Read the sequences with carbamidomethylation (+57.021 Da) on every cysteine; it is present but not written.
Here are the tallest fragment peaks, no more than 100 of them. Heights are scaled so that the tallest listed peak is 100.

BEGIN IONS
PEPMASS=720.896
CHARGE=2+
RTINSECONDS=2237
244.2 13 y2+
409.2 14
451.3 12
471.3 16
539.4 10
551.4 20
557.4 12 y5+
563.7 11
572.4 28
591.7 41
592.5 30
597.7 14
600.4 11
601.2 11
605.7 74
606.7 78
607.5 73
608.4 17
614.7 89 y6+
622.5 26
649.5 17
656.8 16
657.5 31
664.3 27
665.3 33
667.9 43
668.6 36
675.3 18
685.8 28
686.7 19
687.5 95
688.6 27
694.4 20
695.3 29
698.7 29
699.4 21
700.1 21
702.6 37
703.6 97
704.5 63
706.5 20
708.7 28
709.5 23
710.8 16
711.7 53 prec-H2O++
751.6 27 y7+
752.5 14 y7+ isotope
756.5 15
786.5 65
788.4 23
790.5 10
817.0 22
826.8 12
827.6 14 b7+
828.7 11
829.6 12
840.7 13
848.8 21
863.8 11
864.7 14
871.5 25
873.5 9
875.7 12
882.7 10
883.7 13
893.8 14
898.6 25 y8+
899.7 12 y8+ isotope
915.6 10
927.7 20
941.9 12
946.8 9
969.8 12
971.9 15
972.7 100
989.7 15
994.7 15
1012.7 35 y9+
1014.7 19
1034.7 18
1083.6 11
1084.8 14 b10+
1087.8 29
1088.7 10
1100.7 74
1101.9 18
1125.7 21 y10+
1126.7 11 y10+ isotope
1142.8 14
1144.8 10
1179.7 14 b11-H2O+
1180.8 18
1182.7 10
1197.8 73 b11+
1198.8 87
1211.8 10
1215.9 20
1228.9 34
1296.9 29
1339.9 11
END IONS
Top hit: IDSINFHGSLLPK [near certain]
Modifications: none
Molecular formula: C66H105N17O19
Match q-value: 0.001
Protein: Methionyl-tRNA formyltransferase (fmt, Q6MTF8)
Order not shown by the fragments: I1-S3, S9-L10, P12-K13

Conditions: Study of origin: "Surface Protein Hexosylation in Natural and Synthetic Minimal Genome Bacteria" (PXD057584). Species listed for the study: Mycoplasmoides genitalium G37 and Mycoplasma mycoides subsp. capri str. GM12. Recorded for this sample: strain: JCVI-Syn3A; material: membrane-enriched cell fraction; genotype: synthetic minimal genome; medium: SP4 medium with 3 mg/mL maltose; time: stationary phase; extract: trypsin/Lys-C digest, C18 cleanup. The protease used was trypsin. The instrument in this experiment was LTQ Orbitrap Velos Pro. The fragment scans are low resolution (about ±0.5 m/z).